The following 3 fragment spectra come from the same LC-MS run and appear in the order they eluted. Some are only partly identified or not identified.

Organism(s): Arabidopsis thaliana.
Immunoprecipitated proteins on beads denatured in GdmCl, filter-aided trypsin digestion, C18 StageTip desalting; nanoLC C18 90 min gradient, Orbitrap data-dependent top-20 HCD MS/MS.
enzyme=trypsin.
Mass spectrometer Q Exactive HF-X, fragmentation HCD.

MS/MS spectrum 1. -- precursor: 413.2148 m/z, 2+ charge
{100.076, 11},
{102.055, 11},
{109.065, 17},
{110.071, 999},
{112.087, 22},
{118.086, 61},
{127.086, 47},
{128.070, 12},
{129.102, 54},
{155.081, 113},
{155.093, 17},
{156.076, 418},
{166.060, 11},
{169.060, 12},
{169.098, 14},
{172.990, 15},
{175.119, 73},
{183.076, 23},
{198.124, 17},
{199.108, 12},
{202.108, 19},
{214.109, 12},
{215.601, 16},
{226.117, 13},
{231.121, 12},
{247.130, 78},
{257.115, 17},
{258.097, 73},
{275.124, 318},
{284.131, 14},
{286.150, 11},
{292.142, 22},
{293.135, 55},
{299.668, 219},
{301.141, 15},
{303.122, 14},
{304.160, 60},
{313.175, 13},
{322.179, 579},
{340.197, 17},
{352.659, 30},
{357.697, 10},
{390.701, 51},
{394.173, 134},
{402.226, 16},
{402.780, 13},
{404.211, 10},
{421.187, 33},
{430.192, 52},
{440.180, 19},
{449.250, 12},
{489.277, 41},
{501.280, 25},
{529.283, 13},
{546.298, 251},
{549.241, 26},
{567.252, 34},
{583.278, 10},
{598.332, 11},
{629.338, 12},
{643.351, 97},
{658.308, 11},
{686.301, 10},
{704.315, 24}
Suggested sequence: unknown

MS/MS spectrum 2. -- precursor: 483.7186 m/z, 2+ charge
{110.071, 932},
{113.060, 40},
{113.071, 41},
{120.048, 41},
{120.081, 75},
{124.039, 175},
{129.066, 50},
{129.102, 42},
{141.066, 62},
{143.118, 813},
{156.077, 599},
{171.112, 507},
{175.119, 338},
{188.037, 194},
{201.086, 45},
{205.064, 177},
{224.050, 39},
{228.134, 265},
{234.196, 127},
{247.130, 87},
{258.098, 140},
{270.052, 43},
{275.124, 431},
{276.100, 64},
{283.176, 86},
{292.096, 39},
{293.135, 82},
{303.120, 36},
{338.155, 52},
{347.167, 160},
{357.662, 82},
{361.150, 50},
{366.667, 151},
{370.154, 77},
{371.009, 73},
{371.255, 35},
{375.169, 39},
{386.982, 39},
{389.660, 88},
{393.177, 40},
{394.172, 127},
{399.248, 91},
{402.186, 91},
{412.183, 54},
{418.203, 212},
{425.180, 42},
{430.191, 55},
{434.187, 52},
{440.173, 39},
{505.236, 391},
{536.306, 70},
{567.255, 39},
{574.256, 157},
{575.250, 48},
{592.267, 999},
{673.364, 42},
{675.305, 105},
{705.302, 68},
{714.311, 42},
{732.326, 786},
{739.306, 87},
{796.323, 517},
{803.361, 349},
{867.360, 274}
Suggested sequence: none found

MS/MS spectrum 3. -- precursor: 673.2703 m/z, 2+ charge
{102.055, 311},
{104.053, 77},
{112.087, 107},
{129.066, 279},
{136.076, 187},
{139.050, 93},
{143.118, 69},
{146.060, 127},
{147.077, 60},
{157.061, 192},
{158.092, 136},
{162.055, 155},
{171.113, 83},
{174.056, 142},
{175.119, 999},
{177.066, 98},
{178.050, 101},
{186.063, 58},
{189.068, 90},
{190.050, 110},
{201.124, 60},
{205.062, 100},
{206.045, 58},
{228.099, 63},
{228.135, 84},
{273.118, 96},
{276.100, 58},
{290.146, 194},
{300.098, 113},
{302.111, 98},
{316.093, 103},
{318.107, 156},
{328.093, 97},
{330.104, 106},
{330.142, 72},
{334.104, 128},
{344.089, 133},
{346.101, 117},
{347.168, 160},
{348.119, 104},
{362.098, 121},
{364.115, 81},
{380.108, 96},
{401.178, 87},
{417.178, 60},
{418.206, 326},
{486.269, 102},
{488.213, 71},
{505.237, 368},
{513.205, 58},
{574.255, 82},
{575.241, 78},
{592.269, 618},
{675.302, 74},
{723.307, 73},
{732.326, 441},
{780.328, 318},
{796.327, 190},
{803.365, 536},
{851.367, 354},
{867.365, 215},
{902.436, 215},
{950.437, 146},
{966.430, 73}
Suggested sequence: no confident match